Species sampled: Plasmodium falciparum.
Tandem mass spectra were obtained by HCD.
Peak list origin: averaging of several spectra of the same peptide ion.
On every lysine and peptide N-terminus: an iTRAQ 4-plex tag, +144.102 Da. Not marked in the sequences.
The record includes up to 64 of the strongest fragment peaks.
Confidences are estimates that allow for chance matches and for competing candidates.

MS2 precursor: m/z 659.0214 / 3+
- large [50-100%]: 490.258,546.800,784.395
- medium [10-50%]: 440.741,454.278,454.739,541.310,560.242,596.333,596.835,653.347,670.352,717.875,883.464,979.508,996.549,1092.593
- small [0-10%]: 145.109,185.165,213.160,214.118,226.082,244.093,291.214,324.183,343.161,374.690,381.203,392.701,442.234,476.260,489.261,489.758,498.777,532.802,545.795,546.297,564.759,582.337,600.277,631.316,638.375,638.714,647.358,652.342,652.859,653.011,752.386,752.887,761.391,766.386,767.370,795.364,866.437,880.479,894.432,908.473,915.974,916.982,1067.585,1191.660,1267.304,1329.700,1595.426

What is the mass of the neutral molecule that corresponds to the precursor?
The value is 1974.042 Da, the product of (m/z − 1.00728) and 3.

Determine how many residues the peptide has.
13 residues in total.

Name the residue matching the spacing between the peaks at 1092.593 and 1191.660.
The gap is 99.067, which matches valine (V), residue mass 99.068.

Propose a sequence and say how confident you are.
KDDNFALVNESYK
Conf.: very high, 99%

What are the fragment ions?
b6++ 490.258, b7++ 546.800, y5 784.395, y6 883.464, y3 541.310, b5++ 454.739, y4 670.352, b7 1092.593, b6 979.508, y7 996.549, b10++ 717.875, y2 454.278, b8++ isotope 596.835, b8++ 596.333, b3++ 324.183, y1 291.214, b8 1191.660, internal NE 244.093, y5-NH3 767.370, b4++ 381.203, y4-H2O 652.342, b5 908.473, y6-NH3 866.437, y5-H2O 766.386, y8 1067.585, y5++ 392.701, b11-H2O++ isotope 752.887, a5 880.479, internal LV-CO 185.165, internal NE-H2O 226.082, cleaved tag 145.109, internal VN 214.118, y6++ 442.234, b11-H2O++ 752.386, b3 647.358, internal LV 213.160, internal VNE 343.161, prec-H2O+++ 653.011, y7++ 498.777